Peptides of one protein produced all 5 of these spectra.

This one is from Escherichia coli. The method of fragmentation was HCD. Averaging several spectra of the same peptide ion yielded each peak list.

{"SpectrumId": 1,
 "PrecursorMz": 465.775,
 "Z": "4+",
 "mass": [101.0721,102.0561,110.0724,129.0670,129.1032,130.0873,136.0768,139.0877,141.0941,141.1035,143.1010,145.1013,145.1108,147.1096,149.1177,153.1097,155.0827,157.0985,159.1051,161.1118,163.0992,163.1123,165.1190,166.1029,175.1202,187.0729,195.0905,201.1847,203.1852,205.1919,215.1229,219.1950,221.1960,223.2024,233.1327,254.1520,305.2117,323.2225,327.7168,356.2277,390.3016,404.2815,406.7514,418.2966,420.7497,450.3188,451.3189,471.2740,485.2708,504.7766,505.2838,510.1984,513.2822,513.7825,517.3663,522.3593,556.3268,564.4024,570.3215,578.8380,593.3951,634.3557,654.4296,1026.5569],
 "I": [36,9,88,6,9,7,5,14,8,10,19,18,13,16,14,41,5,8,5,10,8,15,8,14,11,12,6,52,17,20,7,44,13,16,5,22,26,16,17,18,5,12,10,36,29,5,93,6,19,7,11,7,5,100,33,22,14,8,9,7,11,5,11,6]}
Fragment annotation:
b7++	513.7825
y1	451.3189
imm H	110.0724
imm Q	101.0721
b1	418.2966
b2	517.3663
b5++	420.7497
intact tag	305.2117
y2	522.3593
b6++	485.2708
b4++	356.2277
b3++	327.7168
int GE	187.0729
y3	593.3951
b3	654.4296
b8++	570.3215
imm E	102.0561
b7-H2O++	504.7766
int HG	195.0905
b7	1026.5569
b9++	634.3557
a1	390.3016
Sequence: [+304.2054]-LVHGEEGLQAAK[+304.2054], 99%

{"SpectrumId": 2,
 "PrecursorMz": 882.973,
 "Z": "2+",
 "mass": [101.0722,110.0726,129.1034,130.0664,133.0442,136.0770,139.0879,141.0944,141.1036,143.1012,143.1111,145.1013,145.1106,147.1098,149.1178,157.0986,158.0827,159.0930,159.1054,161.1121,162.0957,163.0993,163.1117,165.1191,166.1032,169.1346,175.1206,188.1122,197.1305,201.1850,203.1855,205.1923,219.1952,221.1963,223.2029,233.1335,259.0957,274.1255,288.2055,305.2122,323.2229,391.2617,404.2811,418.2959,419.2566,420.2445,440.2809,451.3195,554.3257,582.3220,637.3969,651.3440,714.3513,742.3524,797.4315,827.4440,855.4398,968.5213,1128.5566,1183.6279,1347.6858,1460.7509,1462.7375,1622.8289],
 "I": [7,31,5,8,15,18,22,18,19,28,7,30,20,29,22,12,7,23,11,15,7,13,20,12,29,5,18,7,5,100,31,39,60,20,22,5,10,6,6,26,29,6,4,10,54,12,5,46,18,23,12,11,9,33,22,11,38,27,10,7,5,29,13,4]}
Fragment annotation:
b1	419.2566
y1	451.3195
b4	855.4398
b3	742.3524
b5	968.5213
intact tag	305.2122
b2	582.3220
imm W	159.0930
y3	797.4315
imm Y	136.0770
a2	554.3257
imm C(cam)	133.0442
y2	637.3969
a4	827.4440
b6	1128.5566
a3	714.3513
y6	1183.6279
a1	391.2617
Sequence: [+304.2054]-NYC[+57.0215]LIC[+57.0215]WK[+304.2054], 99%

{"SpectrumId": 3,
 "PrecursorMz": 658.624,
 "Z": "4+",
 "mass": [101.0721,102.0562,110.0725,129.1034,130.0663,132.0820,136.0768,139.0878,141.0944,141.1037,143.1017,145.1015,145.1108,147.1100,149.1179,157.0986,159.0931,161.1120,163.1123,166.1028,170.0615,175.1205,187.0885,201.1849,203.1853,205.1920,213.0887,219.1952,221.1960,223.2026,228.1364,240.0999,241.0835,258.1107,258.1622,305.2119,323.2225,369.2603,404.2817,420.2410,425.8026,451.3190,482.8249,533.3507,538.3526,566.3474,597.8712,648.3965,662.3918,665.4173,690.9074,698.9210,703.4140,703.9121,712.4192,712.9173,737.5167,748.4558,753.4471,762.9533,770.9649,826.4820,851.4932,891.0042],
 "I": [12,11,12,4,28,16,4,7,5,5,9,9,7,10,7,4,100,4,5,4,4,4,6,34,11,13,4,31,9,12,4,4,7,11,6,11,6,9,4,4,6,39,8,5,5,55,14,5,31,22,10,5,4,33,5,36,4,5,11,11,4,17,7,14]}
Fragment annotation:
imm W	159.0931
y2	566.3474
y1	451.3190
b7++	712.9173
b7-H2O++	703.9121
b6++	662.3918
y3	665.4173
b9++	826.4820
b10++	891.0042
b5++	597.8712
imm Q	101.0721
imm E	102.0562
int QE	258.1107
intact tag	305.2119
b8-H2O++	753.4471
b1++	369.2603
b3++	482.8249
y4	851.4932
b2++	425.8026
y3-NH3	648.3965
b4++	533.3507
int QE-H2O	240.0999
b1	737.5167
int LN	228.1364
Sequence: [+304.2054]-K[+304.2054]LNTEETVQEWVDK[+304.2054], 99%

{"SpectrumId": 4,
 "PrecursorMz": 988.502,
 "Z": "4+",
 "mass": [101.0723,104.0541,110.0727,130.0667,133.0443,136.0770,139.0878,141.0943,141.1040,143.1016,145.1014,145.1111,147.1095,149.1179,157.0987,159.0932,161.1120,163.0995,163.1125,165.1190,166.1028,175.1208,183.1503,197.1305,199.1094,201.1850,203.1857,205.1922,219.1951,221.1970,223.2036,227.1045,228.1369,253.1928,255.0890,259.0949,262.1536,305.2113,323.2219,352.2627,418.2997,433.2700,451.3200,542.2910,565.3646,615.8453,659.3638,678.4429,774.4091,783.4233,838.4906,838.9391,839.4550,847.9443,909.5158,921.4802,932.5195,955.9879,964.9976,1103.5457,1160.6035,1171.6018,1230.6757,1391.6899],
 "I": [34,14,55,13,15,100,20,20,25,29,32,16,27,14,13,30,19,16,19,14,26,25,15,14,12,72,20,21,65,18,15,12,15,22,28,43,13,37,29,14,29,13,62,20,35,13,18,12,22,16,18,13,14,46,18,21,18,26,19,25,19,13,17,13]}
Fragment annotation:
imm Y	136.0770
y1	451.3200
b12++	847.9443
intact tag	305.2113
y2	565.3646
imm Q	101.0723
b1	418.2997
b14-H2O++	955.9879
b16++	1103.5457
b11-H2O++	774.4091
b13++	921.4802
b14++	964.9976
y4	838.4906
b5	932.5195
y5	909.5158
b9++	659.3638
b8	1230.6757
b11++	783.4233
imm C(cam)	133.0443
b12-H2O++ 13C	839.4550
y9	1391.6899
b12-H2O++	838.9391
y7	1171.6018
b8++	615.8453
y3	678.4429
Sequence: [+304.2054]-LNREDQGISFTEFSYNLLQGYDFAC[+57.0215]LNK[+304.2054], 99%

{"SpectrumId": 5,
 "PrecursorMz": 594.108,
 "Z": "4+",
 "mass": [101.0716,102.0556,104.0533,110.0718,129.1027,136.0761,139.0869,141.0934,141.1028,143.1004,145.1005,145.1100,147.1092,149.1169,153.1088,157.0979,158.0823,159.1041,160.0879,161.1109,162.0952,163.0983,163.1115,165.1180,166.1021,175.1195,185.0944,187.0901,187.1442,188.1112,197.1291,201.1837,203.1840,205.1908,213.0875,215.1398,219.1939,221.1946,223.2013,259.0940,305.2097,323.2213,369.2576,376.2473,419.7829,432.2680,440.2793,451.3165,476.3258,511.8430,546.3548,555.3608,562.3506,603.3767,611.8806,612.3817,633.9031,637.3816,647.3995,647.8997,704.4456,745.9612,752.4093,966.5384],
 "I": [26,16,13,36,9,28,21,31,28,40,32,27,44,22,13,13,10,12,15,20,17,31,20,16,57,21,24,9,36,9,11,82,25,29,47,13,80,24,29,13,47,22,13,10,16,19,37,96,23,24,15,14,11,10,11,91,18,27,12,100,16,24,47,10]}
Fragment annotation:
b7++	647.8997
y1	451.3165
b6++	612.3817
intact tag	305.2097
y4	752.4093
y3	637.3816
b4++	511.8430
b9-H2O++	745.9612
b3++	476.3258
imm E	102.0556
b8++	704.4456
b2++	419.7829
b5-H2O++	546.3548
b5++	555.3608
b1++	369.2576
y2-H2O	562.3506
b6-H2O++	603.3767
y6	966.5384
Sequence: [+304.2054]-K[+304.2054]TIASNAITIN[+0.9840]GEK[+304.2054], 99%

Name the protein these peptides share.
Tyrosine--tRNA ligase (tyrS, P0AGJ9).

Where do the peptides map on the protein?
KLNTEETVQEWVDK (90-103), LNREDQGISFTEFSYNLLQGYDFACLNK (161-188), LVHGEEGLQAAK (310-321), KTIASNAITINGEK (377-390), NYCLICWK (417-424).

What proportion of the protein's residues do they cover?
Coverage 18% (76/424 residues).